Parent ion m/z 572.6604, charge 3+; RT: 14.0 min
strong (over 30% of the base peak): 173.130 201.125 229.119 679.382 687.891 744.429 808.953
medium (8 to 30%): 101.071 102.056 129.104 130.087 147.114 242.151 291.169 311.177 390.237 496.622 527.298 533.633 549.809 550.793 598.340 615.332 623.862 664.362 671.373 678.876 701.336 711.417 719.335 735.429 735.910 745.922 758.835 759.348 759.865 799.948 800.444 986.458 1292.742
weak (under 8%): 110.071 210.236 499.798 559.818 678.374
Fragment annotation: y1 at 147.114 | y3 at 291.169 | y4 at 390.237 | y5 at 527.298 | y6 at 598.340 | y7 at 711.417 | y12(2+) at 623.862 | y13(2+) at 687.891 | y14(2+) at 744.429 | y14(3+) at 496.622 | y15(2+) at 808.953 | b2 at 229.119 | b10(2+) at 559.818 | y1-H2O at 129.104 | y1-NH3 at 130.087 | y13-H2O(2+) at 678.876 | y13-NH3(2+) at 679.382 | y14-H2O(2+) at 735.429 | y14-NH3(2+) at 735.910 | y15-H2O(2+) at 799.948 | y15-NH3(2+) at 800.444 | a2 at 201.125 | int(LQ) at 242.151 | imm(Q) at 101.071 | imm(E) at 102.056 | imm(H) at 110.071
Peptide call: VELQNGHKVLAHVSGK
Confidence in the match: 99%
PTMs: none | Chemical formula: C75H126N24O22 | Calculated mass: 1714.9479 Da | Matched intensity: 75% | Bond coverage: 10 of 15 | Source protein: Translation initiation factor IF-1 (infA, A0A1M6GA34) | Residues: 26-41 | Residues the ladder does not order: N5-V9, S14-G15

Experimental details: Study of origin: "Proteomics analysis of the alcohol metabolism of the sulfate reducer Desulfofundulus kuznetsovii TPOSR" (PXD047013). Biological source: Desulfofundulus sp. TPOSR. Conditions of this sample: strain: TPOSR (DSM 110707); genome: GCF_011393055.1; material: cells; treatment: lactate (20 mM) as electron donor; time: mid-exponential phase. Protein digestion was performed with trypsin. Run on Orbitrap Exploris 480, fragmented with HCD.